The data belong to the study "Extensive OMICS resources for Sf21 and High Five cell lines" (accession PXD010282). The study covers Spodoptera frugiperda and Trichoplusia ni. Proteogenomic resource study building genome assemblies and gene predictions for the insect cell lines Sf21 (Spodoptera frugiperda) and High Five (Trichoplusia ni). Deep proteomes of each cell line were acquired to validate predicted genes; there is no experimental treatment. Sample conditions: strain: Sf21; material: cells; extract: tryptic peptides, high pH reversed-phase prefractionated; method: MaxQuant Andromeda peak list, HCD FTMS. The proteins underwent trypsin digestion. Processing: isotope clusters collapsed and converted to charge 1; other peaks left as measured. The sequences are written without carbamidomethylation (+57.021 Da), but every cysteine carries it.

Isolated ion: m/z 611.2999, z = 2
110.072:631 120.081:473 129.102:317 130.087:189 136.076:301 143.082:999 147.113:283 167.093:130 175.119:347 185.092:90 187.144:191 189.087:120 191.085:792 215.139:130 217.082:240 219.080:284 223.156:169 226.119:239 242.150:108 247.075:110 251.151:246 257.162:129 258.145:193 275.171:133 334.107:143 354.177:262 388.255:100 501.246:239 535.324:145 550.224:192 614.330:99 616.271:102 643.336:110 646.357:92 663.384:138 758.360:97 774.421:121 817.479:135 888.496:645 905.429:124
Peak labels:
147.113: y1
275.171: y2
388.255: y3
535.324: y4
663.384: y5
888.496: y7
219.080: b2
334.107: b3
129.102: y1-H2O
130.087: y1-NH3
257.162: y2-H2O
258.145: y2-NH3
646.357: y5-NH3
774.421: y6-NH3
191.085: a2
354.177: int PQQ
501.246: int PQQF
614.330: int PQQFI
120.081: imm F
Peptide call: SMDPQQFIQK [almost certain, 99%]
Modified residues: none
Elemental formula: C53H84N14O17S
Calculated mass: 1220.5860 Da
Backbone bonds with an ion: 7 of 9
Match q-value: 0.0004
Precursor neutral mass: 1220.585 Da
Order taken from the database: S1-M2, P4-Q5